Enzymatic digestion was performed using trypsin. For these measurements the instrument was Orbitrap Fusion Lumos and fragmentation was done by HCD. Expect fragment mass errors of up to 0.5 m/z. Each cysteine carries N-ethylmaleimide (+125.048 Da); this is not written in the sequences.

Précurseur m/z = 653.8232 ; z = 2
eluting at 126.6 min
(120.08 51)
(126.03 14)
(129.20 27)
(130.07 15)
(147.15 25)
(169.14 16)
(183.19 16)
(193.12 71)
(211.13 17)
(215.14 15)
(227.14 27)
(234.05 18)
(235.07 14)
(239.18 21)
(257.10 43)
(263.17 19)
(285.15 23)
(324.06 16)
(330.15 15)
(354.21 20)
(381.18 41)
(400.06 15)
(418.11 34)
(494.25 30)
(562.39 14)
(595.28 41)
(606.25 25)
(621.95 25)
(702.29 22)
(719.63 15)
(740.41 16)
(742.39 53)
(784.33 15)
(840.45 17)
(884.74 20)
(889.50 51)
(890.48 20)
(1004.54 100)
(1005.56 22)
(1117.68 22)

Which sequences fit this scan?
[Acetyl]-M[Oxidation]LDFFTIFSK [almost certain, 99%]

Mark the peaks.
1004.54 (y8); 742.39 (y6); 889.50 (y7); 120.08 (imm F); 381.18 (y3); 595.28 (y5); 418.11 (b3); 494.25 (y4); 147.15 (y1); 285.15 (b2-18); 1005.56 (y8+i); 1117.68 (y9); 890.48 (y7+i); 234.05 (y2); 400.06 (b3-18)

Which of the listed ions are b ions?
b3.

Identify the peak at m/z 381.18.
The identity of the m/z 381.18 peak is y3: the last 3 residues (FSK), charge 1+.